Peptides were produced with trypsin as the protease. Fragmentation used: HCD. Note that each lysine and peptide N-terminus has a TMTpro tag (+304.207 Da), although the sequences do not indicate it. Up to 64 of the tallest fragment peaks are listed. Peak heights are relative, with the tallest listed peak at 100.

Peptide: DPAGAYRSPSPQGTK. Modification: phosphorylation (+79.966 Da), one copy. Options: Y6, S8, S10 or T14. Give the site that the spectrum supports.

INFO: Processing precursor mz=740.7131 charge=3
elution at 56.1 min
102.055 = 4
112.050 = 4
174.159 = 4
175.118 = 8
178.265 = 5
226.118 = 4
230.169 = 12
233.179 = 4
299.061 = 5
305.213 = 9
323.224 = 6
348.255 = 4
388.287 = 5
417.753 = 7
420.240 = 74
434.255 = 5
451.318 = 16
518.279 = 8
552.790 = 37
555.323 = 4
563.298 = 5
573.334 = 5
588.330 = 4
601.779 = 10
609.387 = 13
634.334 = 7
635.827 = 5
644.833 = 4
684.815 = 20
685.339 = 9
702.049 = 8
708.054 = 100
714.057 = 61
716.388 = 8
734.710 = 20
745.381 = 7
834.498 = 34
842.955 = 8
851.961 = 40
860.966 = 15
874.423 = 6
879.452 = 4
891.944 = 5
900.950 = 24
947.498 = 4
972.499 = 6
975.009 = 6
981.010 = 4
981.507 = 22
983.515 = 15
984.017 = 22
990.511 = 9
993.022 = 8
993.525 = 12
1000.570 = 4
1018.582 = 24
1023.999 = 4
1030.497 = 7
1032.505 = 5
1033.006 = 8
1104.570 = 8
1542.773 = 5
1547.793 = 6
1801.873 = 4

With the modification at S8, the peptide reads DPAGAYRS[+79.9663]PSPQGTK. Agreement with b7++ at 518.279 and b6 at 879.452 is found for S8 but not for Y6. Judged by b8++ at 601.779 and y7 at 1018.582, the fit is to S8 and not to S10. Ion(s) y3 at 609.387, y5 at 834.498 and y7 at 1018.582: match for S8, no match for T14.

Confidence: 0.99
Fragment ions:
451.318 → y1 +K
609.387 → y3 +GT
834.498 → y5 +PQ
417.753 → y5++
1018.582 → y7 +PS
900.950 → y14++
420.240 → b1 +D
588.330 → b3 +PA
716.388 → b5 +GA
879.452 → b6 +Y
518.279 → b7++ +R
601.779 → b8++ +S[+79.9663]
1000.570 → y7-H2O
851.961 → y14-H3PO4++
891.944 → y14-H2O++
1104.570 → b8-H3PO4
552.790 → b8-H3PO4++
644.833 → b10-H3PO4++
684.815 → b10-H2O++
708.054 → p-H3PO4+++
734.710 → p-H2O+++
226.118 → int(PQ)
305.213 → tag ion